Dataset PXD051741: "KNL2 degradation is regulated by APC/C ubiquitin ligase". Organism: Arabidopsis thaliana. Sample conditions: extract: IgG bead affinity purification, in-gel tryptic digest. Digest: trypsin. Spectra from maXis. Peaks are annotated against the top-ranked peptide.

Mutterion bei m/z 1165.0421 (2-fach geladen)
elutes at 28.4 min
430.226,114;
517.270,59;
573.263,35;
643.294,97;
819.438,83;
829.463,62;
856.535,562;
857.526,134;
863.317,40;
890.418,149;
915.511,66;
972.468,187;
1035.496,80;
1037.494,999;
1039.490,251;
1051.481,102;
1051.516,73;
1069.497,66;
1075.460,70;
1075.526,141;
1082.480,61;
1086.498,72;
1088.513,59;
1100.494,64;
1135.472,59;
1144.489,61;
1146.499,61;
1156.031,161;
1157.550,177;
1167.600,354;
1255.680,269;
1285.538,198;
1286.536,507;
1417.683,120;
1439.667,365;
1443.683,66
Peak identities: y4+ 430.23 | y5+ 517.27 | b6-H2O+ 643.29 | b8+ 890.42 | y9+ 972.47 | y10-NH3+ 1069.50 | y10+ 1086.50 | prec-H2O++ 1156.03 | y11+ 1157.55 | y14+ 1439.67
Candidate sequences:
* STIEETQTPANANPETQSPDAK (good)
PTMs: none
Formula: C95H153N27O41
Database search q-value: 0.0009
Cleavage: one end was not made by the enzyme